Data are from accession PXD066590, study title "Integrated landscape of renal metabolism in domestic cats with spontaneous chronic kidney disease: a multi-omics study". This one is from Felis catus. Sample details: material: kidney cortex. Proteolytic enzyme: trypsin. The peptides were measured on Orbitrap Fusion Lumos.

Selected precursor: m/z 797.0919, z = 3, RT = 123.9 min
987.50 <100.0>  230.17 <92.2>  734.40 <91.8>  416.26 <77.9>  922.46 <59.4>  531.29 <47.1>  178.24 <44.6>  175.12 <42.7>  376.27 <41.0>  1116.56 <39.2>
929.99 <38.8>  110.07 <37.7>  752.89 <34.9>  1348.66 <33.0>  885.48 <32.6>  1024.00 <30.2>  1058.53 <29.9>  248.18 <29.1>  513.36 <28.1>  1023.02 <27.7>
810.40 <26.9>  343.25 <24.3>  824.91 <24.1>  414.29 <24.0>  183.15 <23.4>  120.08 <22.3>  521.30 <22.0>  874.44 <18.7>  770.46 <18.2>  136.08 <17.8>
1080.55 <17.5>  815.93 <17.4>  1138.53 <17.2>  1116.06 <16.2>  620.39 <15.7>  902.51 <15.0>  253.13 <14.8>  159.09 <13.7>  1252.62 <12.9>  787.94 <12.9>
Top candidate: (+229.16)-LAVQEDRPITDYLDDAAVR
Confidence: 0.99
Calculated monoisotopic mass: 2388.2488 Da; Precursor error: +2.1 ppm; Bond coverage: 14 of 18; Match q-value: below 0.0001; Organism: Felis catus; Neutral mass: 2388.254 Da; Order not fixed by the main ion series: Q4-E5, P8-I9, T10-D11, L13-D14
Fragment matches:
ion	m/z
immonium Y	136.08
y1	175.12
tag ion	230.17
b1	343.25
b2	414.29
y4	416.26
b3	513.36
b7²⁺	521.30
y5	531.29
b11²⁺	734.40
y13²⁺	752.89
b5	770.46
y14²⁺	810.40
b12²⁺	815.93
b6	885.48
y8	922.46
b14²⁺	929.99
b15²⁺	987.50
b16²⁺	1023.02
y18²⁺	1024.00
b17²⁺	1058.53
y10	1138.53
y12	1348.66